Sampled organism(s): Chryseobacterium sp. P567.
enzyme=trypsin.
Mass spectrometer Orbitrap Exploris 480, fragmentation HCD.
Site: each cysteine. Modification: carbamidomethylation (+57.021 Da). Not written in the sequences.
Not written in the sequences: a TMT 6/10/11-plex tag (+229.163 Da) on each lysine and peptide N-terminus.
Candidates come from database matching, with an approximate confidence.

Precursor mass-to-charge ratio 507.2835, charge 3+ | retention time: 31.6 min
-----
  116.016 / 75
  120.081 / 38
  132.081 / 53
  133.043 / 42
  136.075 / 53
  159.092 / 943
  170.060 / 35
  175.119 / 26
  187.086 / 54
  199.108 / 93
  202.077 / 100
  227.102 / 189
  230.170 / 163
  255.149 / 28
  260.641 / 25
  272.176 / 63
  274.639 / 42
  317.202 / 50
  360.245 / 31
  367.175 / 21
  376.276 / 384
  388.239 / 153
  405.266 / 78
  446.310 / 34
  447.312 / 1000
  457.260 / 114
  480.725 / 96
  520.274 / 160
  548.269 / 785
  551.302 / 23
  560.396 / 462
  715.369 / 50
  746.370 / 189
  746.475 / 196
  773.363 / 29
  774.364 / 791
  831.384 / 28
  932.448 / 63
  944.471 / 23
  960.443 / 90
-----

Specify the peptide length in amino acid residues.
Residues: 9.

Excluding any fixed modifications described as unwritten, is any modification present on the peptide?
No, none to report.

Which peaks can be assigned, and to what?
- y_1+, 376.276
- y_2+, 447.312
- y_3+, 560.396
- y_4+, 746.475
- b_1+, 317.202
- b_2+, 388.239
- b_3+, 548.269
- b_5+, 774.364
- b_6+, 960.443
- a_2+, 360.245
- a_3+, 520.274
- a_5+, 746.370
- a_6+, 932.448
- int. PE-CO, 199.108
- int. PE, 227.102
- imm. C(cam), 133.043
- imm. W, 159.092
- cleaved tag, 230.170

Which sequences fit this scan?
SACPEWLAK
Confidence: 99%